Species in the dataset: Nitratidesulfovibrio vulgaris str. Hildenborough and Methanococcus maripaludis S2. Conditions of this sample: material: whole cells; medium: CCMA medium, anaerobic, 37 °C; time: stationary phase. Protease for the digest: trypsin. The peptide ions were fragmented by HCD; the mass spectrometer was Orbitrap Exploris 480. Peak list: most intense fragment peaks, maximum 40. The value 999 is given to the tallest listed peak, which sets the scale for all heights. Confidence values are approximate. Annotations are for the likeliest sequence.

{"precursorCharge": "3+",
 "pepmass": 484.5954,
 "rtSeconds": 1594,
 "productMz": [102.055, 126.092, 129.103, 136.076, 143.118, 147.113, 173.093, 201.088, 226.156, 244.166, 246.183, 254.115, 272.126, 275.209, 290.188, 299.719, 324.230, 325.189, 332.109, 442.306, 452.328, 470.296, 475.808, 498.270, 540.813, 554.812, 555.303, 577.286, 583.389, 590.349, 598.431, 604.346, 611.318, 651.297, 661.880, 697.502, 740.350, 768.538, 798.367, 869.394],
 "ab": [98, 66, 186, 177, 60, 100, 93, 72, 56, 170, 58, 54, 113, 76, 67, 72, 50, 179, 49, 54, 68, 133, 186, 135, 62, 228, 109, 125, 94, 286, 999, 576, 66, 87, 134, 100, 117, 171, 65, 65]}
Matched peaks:
147.113 y(1)
246.183 y(2)
577.286 y(5)
740.350 y(6)
869.394 y(7)
470.296 b(4)
583.389 b(5)
129.103 y(1)-H2O
442.306 a(4)
102.055 imm. E
136.076 imm. Y
Candidate peptides: {"KIDLIEYSEDVK": "99%"}
Modifications: none; Elemental formula: C65H106N14O23; Mass error: +6.1 ppm; Explained intensity: 21%; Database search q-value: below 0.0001; Protein: Probable transcription termination protein NusA (nusA, Q6LXI5); Position in protein: 64-75; Organism: Methanococcus maripaludis; Neutral mass: 1450.764 Da